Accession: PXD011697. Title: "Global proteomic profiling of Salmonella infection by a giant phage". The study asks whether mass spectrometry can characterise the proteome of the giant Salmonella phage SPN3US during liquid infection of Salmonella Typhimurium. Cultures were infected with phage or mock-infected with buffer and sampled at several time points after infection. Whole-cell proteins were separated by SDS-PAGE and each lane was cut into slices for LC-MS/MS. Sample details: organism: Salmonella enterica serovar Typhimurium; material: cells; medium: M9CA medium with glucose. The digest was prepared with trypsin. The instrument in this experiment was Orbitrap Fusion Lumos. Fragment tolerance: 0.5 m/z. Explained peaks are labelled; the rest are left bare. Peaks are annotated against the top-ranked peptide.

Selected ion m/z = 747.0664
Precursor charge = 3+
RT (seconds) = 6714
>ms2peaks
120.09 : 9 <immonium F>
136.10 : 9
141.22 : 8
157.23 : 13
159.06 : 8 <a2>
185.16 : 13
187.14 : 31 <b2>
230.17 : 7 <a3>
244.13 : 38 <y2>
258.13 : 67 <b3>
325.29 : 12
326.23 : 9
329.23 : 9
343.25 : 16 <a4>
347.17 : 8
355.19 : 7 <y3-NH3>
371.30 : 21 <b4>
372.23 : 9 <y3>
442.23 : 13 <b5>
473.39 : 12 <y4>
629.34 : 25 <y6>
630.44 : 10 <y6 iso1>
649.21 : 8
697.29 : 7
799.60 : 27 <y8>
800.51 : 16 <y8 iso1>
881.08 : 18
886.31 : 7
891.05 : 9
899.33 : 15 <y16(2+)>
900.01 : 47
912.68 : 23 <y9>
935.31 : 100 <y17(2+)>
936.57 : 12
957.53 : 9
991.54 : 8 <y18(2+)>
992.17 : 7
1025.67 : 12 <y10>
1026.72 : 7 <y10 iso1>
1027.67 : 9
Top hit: ADALAGW(diox)VNHFLLGLGVTQPK - 0.75 / anything else - 0.25
Measured neutral mass: 2238.177 Da